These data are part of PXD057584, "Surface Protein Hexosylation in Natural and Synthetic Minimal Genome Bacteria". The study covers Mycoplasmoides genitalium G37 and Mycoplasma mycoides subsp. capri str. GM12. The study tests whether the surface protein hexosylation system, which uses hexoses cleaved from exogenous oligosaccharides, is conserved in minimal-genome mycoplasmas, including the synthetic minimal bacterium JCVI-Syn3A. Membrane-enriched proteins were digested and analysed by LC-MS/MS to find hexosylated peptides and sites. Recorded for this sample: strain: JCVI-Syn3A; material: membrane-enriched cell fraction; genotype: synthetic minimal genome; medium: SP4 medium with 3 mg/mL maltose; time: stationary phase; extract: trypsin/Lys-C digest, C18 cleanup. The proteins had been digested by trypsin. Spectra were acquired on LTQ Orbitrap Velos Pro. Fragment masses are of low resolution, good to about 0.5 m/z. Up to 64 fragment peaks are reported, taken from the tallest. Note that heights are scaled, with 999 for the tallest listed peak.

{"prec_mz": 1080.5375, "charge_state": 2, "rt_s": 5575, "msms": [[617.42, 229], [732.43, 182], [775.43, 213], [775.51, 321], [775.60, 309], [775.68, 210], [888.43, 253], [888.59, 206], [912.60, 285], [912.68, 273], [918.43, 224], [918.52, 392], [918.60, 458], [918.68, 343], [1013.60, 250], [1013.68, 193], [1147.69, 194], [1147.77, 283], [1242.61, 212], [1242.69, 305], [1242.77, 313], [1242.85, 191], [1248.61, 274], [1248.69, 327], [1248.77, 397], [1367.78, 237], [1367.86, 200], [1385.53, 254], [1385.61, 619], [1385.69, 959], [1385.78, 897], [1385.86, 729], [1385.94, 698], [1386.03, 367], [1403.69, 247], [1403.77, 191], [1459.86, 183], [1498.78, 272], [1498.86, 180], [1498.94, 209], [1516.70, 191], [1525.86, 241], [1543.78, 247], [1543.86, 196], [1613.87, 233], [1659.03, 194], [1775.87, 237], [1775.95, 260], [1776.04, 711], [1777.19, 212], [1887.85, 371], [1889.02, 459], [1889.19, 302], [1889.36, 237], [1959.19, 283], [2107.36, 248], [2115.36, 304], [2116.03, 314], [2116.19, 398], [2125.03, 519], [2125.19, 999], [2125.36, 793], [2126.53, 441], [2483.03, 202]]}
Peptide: (cam)-TLLYNIHTNDWDDELLK - 0.70
Precursor neutral mass: 2159.060 Da
Annotated peaks:
617.42 y5
732.43 y6 +D
918.60 y7 +W
1147.77 y9 +ND
1248.77 y10 +T
1385.69 y11 +H
1498.78 y12 +I
1776.04 y14 +YN
888.43 y14++
1889.02 y15 +L
775.51 b6
912.60 b7 +H
1013.60 b8 +T
1242.77 b10 +ND
1543.78 b12 +WD
1659.03 b13 +D
1367.78 y11-H2O
1525.86 b12-H2O
1777.19 y14 isotope